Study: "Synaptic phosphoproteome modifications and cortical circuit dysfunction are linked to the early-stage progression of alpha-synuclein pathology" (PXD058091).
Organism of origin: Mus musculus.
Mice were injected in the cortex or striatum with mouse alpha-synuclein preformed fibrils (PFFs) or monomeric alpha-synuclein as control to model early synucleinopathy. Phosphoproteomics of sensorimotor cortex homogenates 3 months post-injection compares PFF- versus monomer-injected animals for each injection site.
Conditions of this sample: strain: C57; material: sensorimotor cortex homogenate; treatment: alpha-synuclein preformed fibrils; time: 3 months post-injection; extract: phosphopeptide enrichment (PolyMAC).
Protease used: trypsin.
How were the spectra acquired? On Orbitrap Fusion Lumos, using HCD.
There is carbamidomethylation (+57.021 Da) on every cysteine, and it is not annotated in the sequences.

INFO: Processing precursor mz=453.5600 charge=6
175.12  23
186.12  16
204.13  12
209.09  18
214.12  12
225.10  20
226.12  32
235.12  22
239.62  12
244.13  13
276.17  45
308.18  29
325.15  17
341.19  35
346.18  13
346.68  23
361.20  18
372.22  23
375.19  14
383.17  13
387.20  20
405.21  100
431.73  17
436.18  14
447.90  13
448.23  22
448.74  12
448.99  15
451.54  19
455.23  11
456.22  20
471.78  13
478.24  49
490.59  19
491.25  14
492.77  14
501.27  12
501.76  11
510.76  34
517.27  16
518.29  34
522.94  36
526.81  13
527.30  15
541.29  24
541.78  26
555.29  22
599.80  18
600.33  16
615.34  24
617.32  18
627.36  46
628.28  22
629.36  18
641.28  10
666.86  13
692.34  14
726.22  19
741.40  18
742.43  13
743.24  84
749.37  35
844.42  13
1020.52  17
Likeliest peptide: SHASLPSDHHETPPAAPDKNPQNIR
Confidence: 90%
PTMs: none
Molecular formula: C115H178N38O39
Calculated monoisotopic mass: 2715.3113 Da
Backbone bonds with an ion: 7 of 24
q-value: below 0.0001
Organism: Mus musculus
Neutral mass: 2715.316 Da
Matched peaks: y1 = 175.12, y5 = 627.36, y6 = 741.40, y8^2 = 492.77, y9^2 = 541.29, y9^3 = 361.20, b2 = 225.10, b4 = 383.17, b5-H2O = 478.24, b5-H2O^2 = 239.62, b12-H2O^2 = 641.28
Likely co-fragmented peptide: DKPHVNVGTIGHVDHGK, charge 4, m/z 453.24; its peaks: y2 = 204.13, b2 = 244.13, y3 = 341.19, y4 = 456.22, y5 = 555.29, y6 = 692.34, y7 = 749.37, y10 = 1020.52